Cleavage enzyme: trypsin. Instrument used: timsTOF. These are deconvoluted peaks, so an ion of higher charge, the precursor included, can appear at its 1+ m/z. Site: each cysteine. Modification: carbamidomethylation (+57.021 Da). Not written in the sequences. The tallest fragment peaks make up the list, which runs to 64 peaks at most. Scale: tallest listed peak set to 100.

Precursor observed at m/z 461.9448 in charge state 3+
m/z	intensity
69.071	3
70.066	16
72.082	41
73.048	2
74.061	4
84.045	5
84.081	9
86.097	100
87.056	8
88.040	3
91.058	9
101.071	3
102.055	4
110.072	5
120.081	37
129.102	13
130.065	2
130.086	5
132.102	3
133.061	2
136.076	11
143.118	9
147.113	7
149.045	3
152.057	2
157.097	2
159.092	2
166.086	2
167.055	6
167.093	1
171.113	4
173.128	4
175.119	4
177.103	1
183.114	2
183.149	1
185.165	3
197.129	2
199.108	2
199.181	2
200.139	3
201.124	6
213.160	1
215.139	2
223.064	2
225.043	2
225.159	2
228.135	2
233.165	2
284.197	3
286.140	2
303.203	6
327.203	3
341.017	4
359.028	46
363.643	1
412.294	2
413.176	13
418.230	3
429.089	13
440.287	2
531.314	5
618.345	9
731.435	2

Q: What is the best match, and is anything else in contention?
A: {"LGLVGVNLSLDGVK": "99%"}

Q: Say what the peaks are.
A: 147.11 = y1, 74.06 = y1²⁺, 303.20 = y3, 418.23 = y4, 531.31 = y5, 618.35 = y6, 731.44 = y7, 171.11 = b2, 284.20 = b3, 440.29 = b5, 129.10 = y1-H2O, 130.09 = y1-NH3, 143.12 = a2, 412.29 = a5, 157.10 = internal-VG, 173.13 = internal-LS-CO, 183.11 = internal-LS-H2O, 185.17 = internal-LV-CO, 200.14 = internal-NL-CO, 201.12 = internal-LS, 213.16 = internal-LV, 228.14 = internal-NL, 286.14 = internal-LDG, 327.20 = internal-VNL, 72.08 = imm(V), 84.08 = imm(K-NH3), 86.10 = imm(L/I), 87.06 = imm(N), 88.04 = imm(D)

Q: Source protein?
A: ATP-citrate synthase (Acly, Q91V92), residues 69 to 82.

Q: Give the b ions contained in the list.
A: b2, b3 and b5.